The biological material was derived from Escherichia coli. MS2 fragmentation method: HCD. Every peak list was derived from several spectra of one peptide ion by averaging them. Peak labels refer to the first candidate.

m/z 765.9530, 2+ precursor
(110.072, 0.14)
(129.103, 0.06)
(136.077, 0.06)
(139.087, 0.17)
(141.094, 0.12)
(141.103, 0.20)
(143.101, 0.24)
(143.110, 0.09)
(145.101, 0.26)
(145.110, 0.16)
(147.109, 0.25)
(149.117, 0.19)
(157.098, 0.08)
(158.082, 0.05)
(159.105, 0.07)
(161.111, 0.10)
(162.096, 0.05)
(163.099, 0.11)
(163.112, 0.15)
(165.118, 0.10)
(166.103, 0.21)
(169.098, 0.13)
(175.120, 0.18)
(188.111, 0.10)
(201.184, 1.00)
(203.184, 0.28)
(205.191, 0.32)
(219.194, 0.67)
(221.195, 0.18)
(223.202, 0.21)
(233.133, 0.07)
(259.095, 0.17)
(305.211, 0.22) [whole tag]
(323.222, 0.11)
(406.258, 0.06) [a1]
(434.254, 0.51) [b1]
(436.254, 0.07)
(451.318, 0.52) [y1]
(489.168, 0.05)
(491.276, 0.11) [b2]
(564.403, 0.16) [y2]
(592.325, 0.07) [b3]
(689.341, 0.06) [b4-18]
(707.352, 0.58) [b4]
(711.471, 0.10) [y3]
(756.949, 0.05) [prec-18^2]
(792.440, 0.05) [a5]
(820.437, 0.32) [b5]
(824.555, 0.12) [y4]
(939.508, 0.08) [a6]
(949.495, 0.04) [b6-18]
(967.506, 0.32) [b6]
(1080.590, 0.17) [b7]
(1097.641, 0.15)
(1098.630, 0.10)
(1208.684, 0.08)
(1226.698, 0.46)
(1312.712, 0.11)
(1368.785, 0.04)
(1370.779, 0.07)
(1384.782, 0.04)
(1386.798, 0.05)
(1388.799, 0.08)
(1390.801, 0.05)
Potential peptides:
1) [iTRAQ8plex]-EGTDLFLK[iTRAQ8plex]: almost certain, 99%
PTMs: an iTRAQ 8-plex tag on the N-terminus and an iTRAQ 8-plex tag on K8
Theoretical neutral mass: 1529.8915 Da
Intensity explained: 32%
Bond coverage: 7 of 7
From protein: Small ribosomal subunit protein uS4 (rpsD, P0A7V8)
Species: Escherichia coli